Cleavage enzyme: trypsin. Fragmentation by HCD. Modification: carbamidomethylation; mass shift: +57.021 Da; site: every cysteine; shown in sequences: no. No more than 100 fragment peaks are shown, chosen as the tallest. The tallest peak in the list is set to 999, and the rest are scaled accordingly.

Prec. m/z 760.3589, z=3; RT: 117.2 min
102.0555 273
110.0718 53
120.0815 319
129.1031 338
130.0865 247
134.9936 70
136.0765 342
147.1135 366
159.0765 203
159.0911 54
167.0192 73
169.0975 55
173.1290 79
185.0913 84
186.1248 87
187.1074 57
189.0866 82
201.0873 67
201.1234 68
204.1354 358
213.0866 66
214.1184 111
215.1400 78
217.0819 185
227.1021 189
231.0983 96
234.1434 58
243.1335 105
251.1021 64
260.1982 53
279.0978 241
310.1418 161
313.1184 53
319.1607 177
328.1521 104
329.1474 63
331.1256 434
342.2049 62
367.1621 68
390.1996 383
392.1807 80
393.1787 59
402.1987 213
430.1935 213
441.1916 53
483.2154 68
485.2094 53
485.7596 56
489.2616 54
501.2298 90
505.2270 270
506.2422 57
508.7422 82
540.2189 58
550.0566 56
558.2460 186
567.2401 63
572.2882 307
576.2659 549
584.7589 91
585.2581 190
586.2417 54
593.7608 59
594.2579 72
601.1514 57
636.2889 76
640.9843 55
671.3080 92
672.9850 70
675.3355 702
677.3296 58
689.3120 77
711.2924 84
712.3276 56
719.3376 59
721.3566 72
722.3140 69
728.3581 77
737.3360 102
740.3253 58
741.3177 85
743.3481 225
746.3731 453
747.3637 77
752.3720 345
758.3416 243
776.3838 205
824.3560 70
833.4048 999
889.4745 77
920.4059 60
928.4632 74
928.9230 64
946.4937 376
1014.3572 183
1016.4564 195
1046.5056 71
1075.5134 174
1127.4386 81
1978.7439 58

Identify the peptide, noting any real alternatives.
{"TDNVATSSPETTEISAVADAN[Deamidated]GK": 0.99}

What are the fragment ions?
147.11 (y1 +K) | 204.14 (y2 +G) | 319.16 (y3 +N[Deamidated]) | 390.20 (y4 +A) | 505.23 (y5 +D) | 576.27 (y6 +A) | 675.34 (y7 +V) | 746.37 (y8 +A) | 833.40 (y9 +S) | 946.49 (y10 +I) | 1075.51 (y11 +E) | 752.37 (y15++) | 217.08 (b2 +TD) | 331.13 (b3 +N) | 430.19 (b4 +V) | 501.23 (b5 +A) | 689.31 (b7 +TS) | 129.10 (y1-H2O) | 130.09 (y1-NH3) | 186.12 (y2-H2O) | 187.11 (y2-NH3) | 558.25 (y6-H2O) | 728.36 (y8-H2O) | 928.46 (y10-H2O) | 743.35 (y15-H2O++) | 313.12 (b3-H2O) | 483.22 (b5-H2O) | 585.26 (b6-NH3) | 671.31 (b7-H2O) | 758.34 (b8-H2O) | 189.09 (a2) | 402.20 (a4) | 159.08 (internal SA) | 173.13 (internal IS-CO) | 185.09 (internal SP) | 201.12 (internal IS) | 213.09 (internal ET-H2O) | 214.12 (internal NV) | 215.14 (internal EI-CO) | 227.10 (internal PE) | 231.10 (internal ET) | 243.13 (internal EI) | 310.14 (internal PET-H2O) | 328.15 (internal PET) | 329.15 (internal DNV) | 102.06 (Imm-E)